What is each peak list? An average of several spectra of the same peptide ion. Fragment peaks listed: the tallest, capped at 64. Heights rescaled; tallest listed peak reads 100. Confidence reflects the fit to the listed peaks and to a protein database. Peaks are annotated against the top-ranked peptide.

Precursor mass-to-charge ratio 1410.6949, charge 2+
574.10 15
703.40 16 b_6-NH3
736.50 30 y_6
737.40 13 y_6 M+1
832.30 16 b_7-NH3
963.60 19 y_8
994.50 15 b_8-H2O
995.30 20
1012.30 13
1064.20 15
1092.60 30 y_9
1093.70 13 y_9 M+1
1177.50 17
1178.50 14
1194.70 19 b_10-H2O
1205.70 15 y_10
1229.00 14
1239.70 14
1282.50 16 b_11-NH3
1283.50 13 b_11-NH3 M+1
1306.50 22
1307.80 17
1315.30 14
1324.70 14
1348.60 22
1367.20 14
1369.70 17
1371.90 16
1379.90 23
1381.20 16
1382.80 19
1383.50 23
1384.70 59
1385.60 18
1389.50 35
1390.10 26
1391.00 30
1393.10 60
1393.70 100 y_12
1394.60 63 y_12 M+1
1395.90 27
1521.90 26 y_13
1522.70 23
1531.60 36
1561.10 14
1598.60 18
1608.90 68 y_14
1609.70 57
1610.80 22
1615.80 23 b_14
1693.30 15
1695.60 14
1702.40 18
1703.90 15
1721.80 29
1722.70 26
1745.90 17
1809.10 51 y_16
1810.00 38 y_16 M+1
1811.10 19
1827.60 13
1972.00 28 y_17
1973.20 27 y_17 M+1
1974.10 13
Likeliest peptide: QSFDLEEYSLSQSTLEQVFLELSK
Probability: 90%
Calculated mass: 2819.3753 Da
Backbone bonds with an ion: 9 of 23

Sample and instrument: This sample is of Rattus norvegicus origin. Fragmentation = CID. MS2 resolution: low (0.5 m/z tolerance).